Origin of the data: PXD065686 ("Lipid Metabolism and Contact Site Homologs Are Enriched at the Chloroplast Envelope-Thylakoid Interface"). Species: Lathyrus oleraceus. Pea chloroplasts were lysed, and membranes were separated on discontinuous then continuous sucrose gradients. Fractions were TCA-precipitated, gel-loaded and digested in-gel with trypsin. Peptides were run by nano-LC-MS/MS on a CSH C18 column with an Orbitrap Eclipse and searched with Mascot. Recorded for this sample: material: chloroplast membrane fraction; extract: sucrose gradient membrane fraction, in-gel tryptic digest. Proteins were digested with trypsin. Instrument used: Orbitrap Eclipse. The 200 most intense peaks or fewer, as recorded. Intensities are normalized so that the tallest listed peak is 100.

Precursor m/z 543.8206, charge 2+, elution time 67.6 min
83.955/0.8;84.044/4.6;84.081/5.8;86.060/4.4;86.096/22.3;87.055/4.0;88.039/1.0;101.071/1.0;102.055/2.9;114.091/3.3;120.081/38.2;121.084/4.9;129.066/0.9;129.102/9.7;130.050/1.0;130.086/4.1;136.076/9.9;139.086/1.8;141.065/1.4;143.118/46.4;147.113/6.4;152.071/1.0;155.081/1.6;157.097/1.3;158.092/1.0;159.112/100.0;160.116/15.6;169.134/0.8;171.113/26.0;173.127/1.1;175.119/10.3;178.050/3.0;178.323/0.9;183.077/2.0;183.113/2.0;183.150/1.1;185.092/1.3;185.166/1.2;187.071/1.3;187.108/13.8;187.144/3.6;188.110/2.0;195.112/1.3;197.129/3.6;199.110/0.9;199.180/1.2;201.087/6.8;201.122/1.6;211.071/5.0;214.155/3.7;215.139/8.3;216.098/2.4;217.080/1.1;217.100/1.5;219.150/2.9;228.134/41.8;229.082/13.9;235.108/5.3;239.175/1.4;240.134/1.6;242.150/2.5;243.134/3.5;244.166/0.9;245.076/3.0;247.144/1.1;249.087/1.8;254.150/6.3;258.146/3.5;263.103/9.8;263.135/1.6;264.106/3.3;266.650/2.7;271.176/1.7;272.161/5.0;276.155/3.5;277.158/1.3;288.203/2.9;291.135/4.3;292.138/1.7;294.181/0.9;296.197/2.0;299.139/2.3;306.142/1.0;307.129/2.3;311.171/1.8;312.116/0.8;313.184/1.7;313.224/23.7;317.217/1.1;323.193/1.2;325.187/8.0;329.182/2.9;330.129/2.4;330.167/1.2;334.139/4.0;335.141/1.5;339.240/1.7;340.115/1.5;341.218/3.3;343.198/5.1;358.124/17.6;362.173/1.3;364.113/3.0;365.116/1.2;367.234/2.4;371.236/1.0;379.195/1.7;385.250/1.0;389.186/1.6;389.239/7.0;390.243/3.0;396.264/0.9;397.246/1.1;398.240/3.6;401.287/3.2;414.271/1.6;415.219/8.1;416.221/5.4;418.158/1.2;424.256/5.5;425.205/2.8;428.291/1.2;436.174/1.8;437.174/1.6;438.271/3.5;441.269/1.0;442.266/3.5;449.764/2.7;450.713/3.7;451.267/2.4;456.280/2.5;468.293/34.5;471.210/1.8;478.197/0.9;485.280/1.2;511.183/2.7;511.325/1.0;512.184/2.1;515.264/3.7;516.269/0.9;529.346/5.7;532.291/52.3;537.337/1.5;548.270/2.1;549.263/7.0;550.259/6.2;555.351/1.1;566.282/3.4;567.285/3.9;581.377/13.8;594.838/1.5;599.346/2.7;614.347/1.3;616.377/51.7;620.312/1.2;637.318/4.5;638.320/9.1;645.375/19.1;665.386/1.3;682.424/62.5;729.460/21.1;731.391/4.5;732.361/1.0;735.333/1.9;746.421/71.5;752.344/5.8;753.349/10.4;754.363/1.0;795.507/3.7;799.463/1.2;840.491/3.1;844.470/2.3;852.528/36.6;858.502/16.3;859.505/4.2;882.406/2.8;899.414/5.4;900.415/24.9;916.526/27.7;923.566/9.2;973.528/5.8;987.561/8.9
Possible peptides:
1. VAGITLPIM(+15.99)R [firm]
Theoretical neutral mass: 1085.6267 Da; Mass error: -0.0 ppm; Cleavages seen: 7 of 9; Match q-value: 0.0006; Observed mass: 1085.627 Da; Residues whose order the peaks leave open: P7-M9
Ion assignments:
746.421	y6
682.424	y6-CH4SO
532.291	y4
143.118	a2
228.134	b3
852.528	y8-CH4SO
468.293	y4-CH4SO
916.526	y8
171.113	b2
313.224	a4
86.096	imm(L/I)
645.375	y5
581.377	y5-CH4SO
175.119	y1
923.566	y9-CH4SO
987.561	y9
254.150	GIT-H2O internal
424.256	b5-H2O
343.198	AGIT internal
272.161	GIT internal
795.507	y7-CH4SO
515.264	y4-NH3
442.266	b5
341.218	b4
449.764	y8-H2O²⁺
242.150	AGI internal
414.271	a5
537.337	b6-H2O
485.280	y9-H2O²⁺
323.193	y5²⁺
555.351	b6
158.092	y1-NH3
516.269	y4-NH3+i